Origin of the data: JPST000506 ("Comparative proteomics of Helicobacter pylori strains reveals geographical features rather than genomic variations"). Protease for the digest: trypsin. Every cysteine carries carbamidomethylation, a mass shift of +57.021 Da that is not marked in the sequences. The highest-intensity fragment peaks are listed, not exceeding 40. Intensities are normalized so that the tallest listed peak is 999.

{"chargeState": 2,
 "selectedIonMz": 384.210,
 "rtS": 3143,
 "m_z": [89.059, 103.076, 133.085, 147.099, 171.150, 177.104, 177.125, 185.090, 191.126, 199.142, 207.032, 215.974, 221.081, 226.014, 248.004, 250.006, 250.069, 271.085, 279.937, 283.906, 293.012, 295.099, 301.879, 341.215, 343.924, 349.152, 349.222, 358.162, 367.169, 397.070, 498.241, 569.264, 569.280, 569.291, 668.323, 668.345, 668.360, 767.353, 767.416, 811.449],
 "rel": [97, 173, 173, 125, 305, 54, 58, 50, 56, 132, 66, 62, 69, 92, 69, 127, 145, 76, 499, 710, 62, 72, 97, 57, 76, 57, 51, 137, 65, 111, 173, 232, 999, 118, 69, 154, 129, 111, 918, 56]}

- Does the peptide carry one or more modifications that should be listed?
  The answer is no.

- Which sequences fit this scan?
  VVADHAR - 95%

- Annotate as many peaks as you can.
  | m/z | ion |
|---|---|
| 498.24 | y(4)+ |
| 569.28 | y(5)+ +A |
| 668.35 | y(6)+ +V |
| 199.14 | b(2)+ +VV |
| 171.15 | a(2)+ |
| 767.42 | precursor+ |

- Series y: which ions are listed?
  y4, y5 and y6.

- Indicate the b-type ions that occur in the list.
  b2.

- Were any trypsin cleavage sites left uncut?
  It has none.